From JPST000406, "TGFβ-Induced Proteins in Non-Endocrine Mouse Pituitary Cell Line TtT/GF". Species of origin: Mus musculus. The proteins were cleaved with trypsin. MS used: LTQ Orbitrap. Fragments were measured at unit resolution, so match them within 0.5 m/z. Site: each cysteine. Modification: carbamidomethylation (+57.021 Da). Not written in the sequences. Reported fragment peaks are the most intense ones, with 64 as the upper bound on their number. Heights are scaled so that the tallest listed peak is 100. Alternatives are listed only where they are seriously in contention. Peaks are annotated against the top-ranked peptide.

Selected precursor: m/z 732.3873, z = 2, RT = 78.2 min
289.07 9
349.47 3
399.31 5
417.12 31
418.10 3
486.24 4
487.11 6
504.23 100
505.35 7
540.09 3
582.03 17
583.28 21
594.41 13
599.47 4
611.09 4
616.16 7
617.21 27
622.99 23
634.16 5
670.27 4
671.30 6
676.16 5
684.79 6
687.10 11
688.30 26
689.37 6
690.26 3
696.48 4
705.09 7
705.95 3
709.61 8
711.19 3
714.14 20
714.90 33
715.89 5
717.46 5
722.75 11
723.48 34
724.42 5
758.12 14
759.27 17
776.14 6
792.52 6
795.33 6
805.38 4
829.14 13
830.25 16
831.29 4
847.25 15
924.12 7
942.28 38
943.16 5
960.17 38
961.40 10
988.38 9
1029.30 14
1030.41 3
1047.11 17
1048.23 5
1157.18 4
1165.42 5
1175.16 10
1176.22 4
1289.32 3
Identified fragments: 289.07 -> y2, 417.12 -> y3, 504.23 -> y4, 617.21 -> y5, 688.30 -> y6, 759.27 -> y7, 830.25 -> y8, 988.38 -> y10, 634.16 -> b7, 705.09 -> b8, 776.14 -> b9, 847.25 -> b10, 960.17 -> b11, 1289.32 -> b14, 487.11 -> y4-NH3, 670.27 -> y6-H2O, 671.30 -> y6-NH3, 616.16 -> b7-H2O, 687.10 -> b8-H2O, 758.12 -> b9-H2O, 829.14 -> b10-H2O, 942.28 -> b11-H2O, 1029.30 -> b12-H2O, 723.48 -> parent-H2O²⁺, 418.10 -> y3 M+1, 505.35 -> y4 M+1, 689.37 -> y6 M+1, 705.95 -> b8 M+1, 831.29 -> y8 M+1, 943.16 -> b11-H2O M+1, 1030.41 -> b12-H2O M+1
Suggested sequence: AFSVASAAAALSQNR (99%)
Modified residues: none | Protein: Dolichyl-diphosphooligosaccharide--protein glycosyltransferase subunit 2 (Rpn2, Q9DBG6) | Residues: 252-266 | Protein's organism: Mus musculus | Precursor neutral mass: 1462.760 Da | Stretches of unproven order: A1-A5, S6-A7